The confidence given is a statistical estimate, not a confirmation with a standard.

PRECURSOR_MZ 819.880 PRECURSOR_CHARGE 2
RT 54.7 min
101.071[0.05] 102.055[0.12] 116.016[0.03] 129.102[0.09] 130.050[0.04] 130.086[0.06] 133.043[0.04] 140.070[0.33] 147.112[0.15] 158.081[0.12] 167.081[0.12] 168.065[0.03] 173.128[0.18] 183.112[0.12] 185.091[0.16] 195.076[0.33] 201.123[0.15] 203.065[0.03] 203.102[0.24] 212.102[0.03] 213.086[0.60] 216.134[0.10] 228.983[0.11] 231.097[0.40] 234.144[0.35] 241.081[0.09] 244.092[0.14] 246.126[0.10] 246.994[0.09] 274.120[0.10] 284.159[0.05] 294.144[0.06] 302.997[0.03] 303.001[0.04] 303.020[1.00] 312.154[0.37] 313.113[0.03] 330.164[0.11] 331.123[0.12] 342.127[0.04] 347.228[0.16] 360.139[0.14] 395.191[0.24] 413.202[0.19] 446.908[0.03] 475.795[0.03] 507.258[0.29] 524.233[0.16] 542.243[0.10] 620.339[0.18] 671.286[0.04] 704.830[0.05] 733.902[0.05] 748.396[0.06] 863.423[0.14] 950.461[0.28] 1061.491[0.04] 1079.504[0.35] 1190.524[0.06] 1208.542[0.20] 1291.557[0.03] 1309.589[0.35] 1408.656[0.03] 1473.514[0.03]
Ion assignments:
- y1 +K, 147.11
- y2 +S, 234.14
- y3 +L, 347.23
- y4 +C(cam), 507.26
- y5 +L, 620.34
- y6 +Q, 748.40
- y7 +D, 863.42
- y8 +S, 950.46
- y9 +E, 1079.50
- y10 +E, 1208.54
- y11 +T, 1309.59
- y12 +V, 1408.66
- y12++, 704.83
- b2 +ET, 231.10
- b3 +V, 330.16
- y1-H2O, 129.10
- y1-NH3, 130.09
- y2-H2O, 216.13
- y9-H2O, 1061.49
- y10-H2O, 1190.52
- b2-H2O, 213.09
- b3-H2O, 312.15
- b4-H2O, 413.20
- b5-H2O, 542.24
- b6-H2O, 671.29
- a1, 102.06
- a2, 203.10
- TV-CO internal, 173.13
- TV-H2O internal, 183.11
- TV internal, 201.12
- SD internal, 203.07
- DQ internal, 244.09
- LC(cam)-CO internal, 246.13
- LC(cam) internal, 274.12
- SDQ-H2O internal, 313.11
- SDQ internal, 331.12
- TEE-H2O internal, 342.13
- TEE internal, 360.14
- imm(Q), 101.07
- imm(C(cam)), 133.04
Sequence: ETVTEESDQLC(cam)LSK
How sure: 0.99
PTMs: carbamidomethylation on C11; Molecular formula: C66H111N17O29S; Calculated monoisotopic mass: 1637.7454 Da; Intensity explained: 66%; Bonds covered: 12 of 13; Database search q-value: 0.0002; From protein: BMA-EEF-2 (bma-eef-2, A0A0H5S693); Position in protein: 575-588; Species: Brugia malayi; Neutral mass: 1637.745 Da; Order not fixed by the main ion series: E1-T2

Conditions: Source species: Brugia malayi. Recorded for this sample: material: whole worms; time: adult female; treatment: PNGase F deglycosylation in 18O water; extract: total tryptic peptides (no enrichment). The peptides result from digestion with trypsin. Instrument = Q Exactive; fragmentation = HCD.